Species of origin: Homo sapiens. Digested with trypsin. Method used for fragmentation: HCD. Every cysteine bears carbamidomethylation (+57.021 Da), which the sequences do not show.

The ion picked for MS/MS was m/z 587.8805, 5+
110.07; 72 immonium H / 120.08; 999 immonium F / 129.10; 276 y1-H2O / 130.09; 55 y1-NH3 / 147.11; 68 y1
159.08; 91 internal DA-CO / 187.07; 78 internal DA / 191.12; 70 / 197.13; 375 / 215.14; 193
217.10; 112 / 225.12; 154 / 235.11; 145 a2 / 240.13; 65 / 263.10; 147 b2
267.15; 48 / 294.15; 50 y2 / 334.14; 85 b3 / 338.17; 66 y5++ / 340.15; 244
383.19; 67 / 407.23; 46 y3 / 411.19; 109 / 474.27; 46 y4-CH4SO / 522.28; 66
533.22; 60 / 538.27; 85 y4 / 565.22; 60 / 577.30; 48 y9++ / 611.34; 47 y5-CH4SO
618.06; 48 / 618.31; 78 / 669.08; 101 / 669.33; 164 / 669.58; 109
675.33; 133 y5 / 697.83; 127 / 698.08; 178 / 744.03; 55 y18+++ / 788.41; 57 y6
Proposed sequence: FDADEKGYIEEKELDAFFLHMLM[+15.9949]K
Probability: 85%
Lower-ranked matches: another sequence or form 15%
PTMs: oxidation on M23 | Chemical formula: C134H199N29O41S2 | Backbone bonds with an ion: 10 of 23 | Organism: Homo sapiens